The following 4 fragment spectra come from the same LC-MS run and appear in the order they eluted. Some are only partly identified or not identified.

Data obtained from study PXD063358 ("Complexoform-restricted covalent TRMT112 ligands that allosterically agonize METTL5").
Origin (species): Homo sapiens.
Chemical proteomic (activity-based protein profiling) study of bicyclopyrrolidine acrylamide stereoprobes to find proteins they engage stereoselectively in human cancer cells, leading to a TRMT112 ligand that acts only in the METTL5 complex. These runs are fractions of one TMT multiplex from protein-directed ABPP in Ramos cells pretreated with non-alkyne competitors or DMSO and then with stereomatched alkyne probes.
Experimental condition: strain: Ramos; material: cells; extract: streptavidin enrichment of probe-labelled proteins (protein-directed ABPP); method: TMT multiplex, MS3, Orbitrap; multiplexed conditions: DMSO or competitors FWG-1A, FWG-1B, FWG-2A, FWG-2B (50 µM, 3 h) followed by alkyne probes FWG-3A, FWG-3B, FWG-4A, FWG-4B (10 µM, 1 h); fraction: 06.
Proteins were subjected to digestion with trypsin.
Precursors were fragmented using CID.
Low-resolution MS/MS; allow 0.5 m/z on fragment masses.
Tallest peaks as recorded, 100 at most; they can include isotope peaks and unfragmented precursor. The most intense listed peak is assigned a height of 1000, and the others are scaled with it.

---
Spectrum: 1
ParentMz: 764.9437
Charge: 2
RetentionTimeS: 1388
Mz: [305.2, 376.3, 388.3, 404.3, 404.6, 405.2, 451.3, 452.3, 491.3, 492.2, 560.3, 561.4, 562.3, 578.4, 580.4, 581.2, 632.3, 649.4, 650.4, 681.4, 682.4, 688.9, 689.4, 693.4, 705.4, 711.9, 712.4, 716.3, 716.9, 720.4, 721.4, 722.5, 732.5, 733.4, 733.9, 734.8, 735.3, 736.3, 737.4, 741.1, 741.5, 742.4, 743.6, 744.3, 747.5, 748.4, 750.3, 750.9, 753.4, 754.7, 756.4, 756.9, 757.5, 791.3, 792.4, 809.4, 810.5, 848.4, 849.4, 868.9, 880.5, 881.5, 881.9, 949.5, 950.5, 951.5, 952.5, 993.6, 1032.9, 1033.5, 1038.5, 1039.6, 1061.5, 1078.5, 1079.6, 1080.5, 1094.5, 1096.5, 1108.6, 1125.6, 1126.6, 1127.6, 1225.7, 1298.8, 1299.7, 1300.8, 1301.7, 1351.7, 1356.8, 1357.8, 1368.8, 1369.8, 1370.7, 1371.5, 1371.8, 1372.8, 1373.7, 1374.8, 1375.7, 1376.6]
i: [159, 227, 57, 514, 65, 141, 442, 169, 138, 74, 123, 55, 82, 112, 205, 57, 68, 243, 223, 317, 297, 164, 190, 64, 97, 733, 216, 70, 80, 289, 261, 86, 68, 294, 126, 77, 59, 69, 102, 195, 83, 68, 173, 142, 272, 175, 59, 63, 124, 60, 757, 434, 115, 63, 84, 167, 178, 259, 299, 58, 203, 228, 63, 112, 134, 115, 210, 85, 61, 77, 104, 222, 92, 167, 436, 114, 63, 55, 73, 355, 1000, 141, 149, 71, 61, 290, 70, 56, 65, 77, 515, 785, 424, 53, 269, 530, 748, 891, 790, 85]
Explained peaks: 451.3 y1, 580.4 y2, 681.4 y3, 809.4 y4, 880.5 y5, 951.5 y6, 1038.5 y7, 1125.6 y8, 404.3 b1, 491.3 b2, 578.4 b3, 649.4 b4, 720.4 b5, 848.4 b6, 949.5 b7, 1078.5 b8, 792.4 y4-17, 1108.6 y8-17, 560.3 b3-18, 632.3 b4-17, 1061.5 b8-17, 376.3 a1, 756.4 precursor-18(2+), 452.3 y1 13C, 561.4 b3-18 13C
Candidate peptides:
1. (tmtpro)-VSSAAQTEK(tmtpro) (99%)
Share of listed intensity explained: 26%; Taxon: Homo sapiens; Cleavage: one end was not made by the enzyme

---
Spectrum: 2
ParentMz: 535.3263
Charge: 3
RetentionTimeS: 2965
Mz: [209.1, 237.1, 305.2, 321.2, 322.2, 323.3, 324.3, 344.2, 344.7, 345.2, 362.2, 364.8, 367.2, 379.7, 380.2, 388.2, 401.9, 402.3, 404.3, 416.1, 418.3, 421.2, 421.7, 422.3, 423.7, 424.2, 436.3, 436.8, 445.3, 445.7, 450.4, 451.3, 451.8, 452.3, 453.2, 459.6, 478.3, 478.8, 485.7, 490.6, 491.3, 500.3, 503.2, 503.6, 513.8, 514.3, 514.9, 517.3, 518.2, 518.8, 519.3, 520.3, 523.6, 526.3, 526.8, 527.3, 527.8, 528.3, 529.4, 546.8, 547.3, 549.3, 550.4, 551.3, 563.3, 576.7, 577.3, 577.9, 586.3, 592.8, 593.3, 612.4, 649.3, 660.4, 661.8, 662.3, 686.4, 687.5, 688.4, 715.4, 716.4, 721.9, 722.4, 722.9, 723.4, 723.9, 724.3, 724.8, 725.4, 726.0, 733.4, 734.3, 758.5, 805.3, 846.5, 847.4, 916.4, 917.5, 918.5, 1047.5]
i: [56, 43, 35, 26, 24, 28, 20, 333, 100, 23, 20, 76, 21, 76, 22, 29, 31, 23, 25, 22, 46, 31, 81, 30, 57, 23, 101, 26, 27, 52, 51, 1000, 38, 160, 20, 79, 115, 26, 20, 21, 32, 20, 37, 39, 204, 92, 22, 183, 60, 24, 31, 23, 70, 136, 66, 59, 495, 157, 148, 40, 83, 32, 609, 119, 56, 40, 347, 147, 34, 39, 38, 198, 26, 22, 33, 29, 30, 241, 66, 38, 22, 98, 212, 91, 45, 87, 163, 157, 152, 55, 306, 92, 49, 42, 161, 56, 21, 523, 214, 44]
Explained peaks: 451.3 y1, 550.4 y2, 687.5 y3, 344.2 y3(2+), 758.5 y4, 379.7 y4(2+), 436.3 y5(2+), 418.3 b1, 547.3 b2, 733.4 b4, 846.5 b5, 917.5 b6, 527.8 b7(2+), 577.3 b8(2+), 586.3 b3-18, 715.4 b4-18, 551.3 y2 13C, 688.4 y3 13C, 734.3 b4 13C, 847.4 b5 13C, 918.5 b6 13C
Candidate peptides:
1. (tmtpro)-LQ(deam)GEIAHVK(tmtpro) (98%)
Share of listed intensity explained: 51%; Taxon: Homo sapiens

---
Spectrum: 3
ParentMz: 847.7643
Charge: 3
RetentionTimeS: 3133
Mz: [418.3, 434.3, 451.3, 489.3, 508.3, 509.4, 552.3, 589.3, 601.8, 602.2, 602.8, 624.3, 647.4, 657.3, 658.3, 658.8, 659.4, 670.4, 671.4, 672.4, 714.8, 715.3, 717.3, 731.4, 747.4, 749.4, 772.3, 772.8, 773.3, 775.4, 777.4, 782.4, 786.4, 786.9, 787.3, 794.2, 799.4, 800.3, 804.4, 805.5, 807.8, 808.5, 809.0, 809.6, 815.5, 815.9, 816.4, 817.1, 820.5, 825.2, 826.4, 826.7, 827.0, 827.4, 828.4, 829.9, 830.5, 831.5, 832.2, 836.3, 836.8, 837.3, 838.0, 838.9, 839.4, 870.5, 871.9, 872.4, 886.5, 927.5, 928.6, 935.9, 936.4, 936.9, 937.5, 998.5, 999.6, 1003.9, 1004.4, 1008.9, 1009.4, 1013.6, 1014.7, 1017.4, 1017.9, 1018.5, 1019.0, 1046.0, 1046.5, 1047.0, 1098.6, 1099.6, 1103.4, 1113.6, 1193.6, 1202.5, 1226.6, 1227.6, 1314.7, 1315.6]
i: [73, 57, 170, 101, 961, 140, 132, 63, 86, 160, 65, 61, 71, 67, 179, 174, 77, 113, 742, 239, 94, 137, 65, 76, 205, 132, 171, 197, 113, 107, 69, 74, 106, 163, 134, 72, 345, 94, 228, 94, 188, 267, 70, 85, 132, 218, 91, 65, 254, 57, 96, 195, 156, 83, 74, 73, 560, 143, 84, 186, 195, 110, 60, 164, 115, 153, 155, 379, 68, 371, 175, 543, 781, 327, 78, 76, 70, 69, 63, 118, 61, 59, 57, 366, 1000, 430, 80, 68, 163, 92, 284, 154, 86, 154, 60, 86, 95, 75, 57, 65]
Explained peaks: 451.3 y1, 508.3 y2, 671.4 y3, 799.4 y4, 870.5 y5, 927.5 y6, 998.5 y7, 1113.6 y8, 1226.6 y9, 670.4 y10(2+), 747.4 b6, 1004.4 b9, 1103.4 b10, 552.3 b10(2+), 1202.5 b11, 602.2 b11(2+), 1315.6 b12, 658.3 b12(2+), 715.3 b13(2+), 772.3 b14(2+), 807.8 b15(2+), 836.3 b16(2+), 871.9 b17(2+), 936.4 b18(2+), 1017.9 b19(2+), 1046.5 b20(2+), 434.3 y1-17, 782.4 y4-17, 509.4 y2 13C, 672.4 y3 13C, 800.3 y4 13C, 928.6 y6 13C, 1227.6 y9 13C
Candidate peptides:
1. DGHHHYEGAVVILDAGAQYGK(tmtpro) (99%)
Share of listed intensity explained: 46%; Taxon: Homo sapiens

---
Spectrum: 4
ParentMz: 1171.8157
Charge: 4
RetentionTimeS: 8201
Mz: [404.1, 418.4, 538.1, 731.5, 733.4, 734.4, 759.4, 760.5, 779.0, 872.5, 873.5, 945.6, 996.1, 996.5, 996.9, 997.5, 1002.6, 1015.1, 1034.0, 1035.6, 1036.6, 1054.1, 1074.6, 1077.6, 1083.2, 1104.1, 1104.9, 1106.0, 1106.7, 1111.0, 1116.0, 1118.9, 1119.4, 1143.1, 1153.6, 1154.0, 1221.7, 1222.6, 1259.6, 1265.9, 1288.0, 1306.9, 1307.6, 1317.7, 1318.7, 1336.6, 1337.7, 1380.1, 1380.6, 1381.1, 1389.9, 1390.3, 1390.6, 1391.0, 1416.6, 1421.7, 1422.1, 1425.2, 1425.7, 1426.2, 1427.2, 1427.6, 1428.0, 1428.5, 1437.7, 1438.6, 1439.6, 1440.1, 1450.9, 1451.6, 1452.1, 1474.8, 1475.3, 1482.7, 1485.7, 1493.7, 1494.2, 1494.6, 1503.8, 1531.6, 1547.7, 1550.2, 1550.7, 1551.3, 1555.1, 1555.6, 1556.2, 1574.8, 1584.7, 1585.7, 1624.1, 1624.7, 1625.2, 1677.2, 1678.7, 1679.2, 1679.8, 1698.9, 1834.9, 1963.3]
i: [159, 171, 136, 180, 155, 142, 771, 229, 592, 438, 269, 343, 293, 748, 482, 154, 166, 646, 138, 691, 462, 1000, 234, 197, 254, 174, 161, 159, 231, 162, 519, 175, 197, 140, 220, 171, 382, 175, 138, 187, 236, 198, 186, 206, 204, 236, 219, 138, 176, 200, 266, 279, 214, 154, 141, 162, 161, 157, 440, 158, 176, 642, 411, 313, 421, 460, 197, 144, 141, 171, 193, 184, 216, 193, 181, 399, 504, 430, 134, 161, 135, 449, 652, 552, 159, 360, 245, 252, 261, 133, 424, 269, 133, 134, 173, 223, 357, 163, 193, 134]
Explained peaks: 404.1 y4, 759.4 y7, 872.5 y8, 1035.6 y9, 1221.7 y11, 1336.6 y12, 1437.7 y13, 1584.7 y14, 1425.2 y25(2+), 1555.6 y27(2+), 418.4 b1, 731.5 b4, 945.6 b6, 1074.6 b7, 1317.7 b9, 1574.8 b12, 1834.9 b14, 1288.0 b20(2+), 1380.6 b22(2+), 1494.2 b24(2+), 1550.7 b25(2+), 1624.1 b26(2+), 1963.3 b32(2+), 1104.1 y29(3+) or b17(2+), 760.5 y7 13C, 873.5 y8 13C, 1036.6 y9 13C, 1222.6 y11 13C, 1318.7 b9 13C, 1337.7 y12 13C, 1438.6 y13 13C, 1585.7 y14 13C
Candidate peptides:
1. (tmtpro)-ISPETLEQDGTVM(ox)LPDC(cam)HTEGQNILFTDGEYINQIAASR at M+1 (75%)
2. (tmtpro)-ISPETLEQDGTVM(ox)LPDC(cam)HTEGQN(deam)ILFTDGEYINQIAASR (5%)
3. (tmtpro)-ISPETLEQDGTVM(ox)LPDC(cam)HTEGQ(deam)NILFTDGEYINQIAASR (5%)
Taxon: Homo sapiens